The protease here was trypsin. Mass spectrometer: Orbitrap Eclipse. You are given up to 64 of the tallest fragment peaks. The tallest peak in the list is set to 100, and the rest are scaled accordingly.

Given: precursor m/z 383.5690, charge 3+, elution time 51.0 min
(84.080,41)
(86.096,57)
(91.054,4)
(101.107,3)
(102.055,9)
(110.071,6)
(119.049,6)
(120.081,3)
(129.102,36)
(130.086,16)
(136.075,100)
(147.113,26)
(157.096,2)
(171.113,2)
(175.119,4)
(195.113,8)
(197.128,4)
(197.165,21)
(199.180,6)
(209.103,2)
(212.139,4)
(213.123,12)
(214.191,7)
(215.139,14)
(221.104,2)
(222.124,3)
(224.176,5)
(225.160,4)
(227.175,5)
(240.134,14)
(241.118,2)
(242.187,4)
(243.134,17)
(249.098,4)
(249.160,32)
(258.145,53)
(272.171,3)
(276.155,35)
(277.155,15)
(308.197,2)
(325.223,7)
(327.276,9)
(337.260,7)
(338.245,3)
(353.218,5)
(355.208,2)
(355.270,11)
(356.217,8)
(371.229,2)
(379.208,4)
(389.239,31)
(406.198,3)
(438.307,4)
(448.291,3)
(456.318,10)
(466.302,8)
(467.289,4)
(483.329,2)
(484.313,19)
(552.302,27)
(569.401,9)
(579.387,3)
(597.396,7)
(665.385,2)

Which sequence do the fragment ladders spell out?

The precursor's neutral mass is 1147.685 Da, given m/z 383.5690 and charge 3+.

y ions: C-terminus first, starting mass water plus a proton (19.018):
y1 147.113: +128.095 = K
y2 276.155: +129.042 = E
y3 389.239: +113.084 = L/I
y4 552.302: +163.063 = Y
y5 665.385: +113.083 = L/I
Delta (MH+ - last y): 483.31 = a gap of unknown composition

From the N-terminus, the b series, with one proton (1.007) as its origin:
b2 242.187: +241.180 = a mass that would fit K + L/I
b3 355.270: +113.083 = L/I
b4 484.313: +129.043 = E
b5 597.396: +113.083 = L/I

These steps get as far as {241.180}LELYLEK, leaving the gaps open. Read L as L or I.

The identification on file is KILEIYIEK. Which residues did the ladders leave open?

241.180 Da is KI, whose residues add up to 241.179.
Whole peptide: calculated 1147.685 Da, measured 1147.685.

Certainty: almost certain
Matched peaks:
147.11 → y(1)
276.16 → y(2)
389.24 → y(3)
552.30 → y(4)
665.39 → y(5)
242.19 → b(2)
355.27 → b(3)
484.31 → b(4)
597.40 → b(5)
129.10 → y(1)-H2O
130.09 → y(1)-NH3
258.15 → y(2)-H2O
371.23 → y(3)-H2O
224.18 → b(2)-H2O
225.16 → b(2)-NH3
337.26 → b(3)-H2O
338.25 → b(3)-NH3
466.30 → b(4)-H2O
467.29 → b(4)-NH3
579.39 → b(5)-H2O
101.11 → a(1)
214.19 → a(2)
327.28 → a(3)
456.32 → a(4)
569.40 → a(5)
199.18 → int(IL-CO)
215.14 → int(LE-CO)
227.18 → int(IL)
243.13 → int(LE)
249.16 → int(IY-CO)
277.16 → int(IY)
356.22 → int(ILE)
406.20 → int(EIY)
84.08 → immonium K-NH3
86.10 → immonium L/I
102.06 → immonium E
136.08 → immonium Y